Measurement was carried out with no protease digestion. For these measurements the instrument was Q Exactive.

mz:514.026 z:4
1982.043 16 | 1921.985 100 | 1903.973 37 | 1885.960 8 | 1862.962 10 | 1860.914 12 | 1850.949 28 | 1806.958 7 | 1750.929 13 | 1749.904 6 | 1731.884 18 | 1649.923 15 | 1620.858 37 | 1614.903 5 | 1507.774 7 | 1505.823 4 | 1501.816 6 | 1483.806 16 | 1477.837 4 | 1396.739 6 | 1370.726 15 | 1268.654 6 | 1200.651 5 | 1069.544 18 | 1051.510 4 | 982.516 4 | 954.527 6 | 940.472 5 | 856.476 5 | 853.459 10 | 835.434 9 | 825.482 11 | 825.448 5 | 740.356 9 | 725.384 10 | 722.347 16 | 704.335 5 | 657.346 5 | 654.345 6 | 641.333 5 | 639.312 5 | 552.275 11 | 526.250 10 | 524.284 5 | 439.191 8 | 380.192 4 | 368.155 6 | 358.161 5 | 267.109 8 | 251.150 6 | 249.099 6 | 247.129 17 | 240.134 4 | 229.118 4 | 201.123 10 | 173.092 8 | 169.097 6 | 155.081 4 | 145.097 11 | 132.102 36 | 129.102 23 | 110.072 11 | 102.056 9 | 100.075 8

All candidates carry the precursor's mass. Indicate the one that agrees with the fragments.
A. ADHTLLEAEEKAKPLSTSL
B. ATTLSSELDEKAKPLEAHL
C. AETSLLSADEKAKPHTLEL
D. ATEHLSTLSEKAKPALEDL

Answer D: ATEHLSTLSEKAKPALEDL. Looking at matched b and y ions, we get 4 for A, 5 for B, 4 for C and 19 for D.

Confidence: very strong
Peaks accounted for:
ion	m/z
immonium E	102.056
immonium H	110.072
y1	132.102
a2	145.097
b2-H2O	155.081
internal-PA	169.097
b2	173.092
internal-LS	201.123
y2-H2O	229.118
y2	247.129
internal-EH-H2O	249.099
internal-HL	251.150
internal-EH	267.109
y3-H2O	358.161
internal-TEH	368.155
internal-EHL	380.192
b4	439.191
a5	524.284
b10-H2O^2	526.250
b5	552.275
b6	639.312
b18^3	641.333
y6	657.346
b7-H2O	722.347
b7	740.356
b8-H2O	835.434
y8	856.476
b9	940.472
y18-H2O^2	982.516
b10-H2O	1051.510
y11	1200.651
b12	1268.654
b13	1396.739
y14-H2O	1483.806
y14	1501.816
y15	1614.903
b17	1806.958
b18-H2O	1903.973
b18	1921.985
y18	1982.043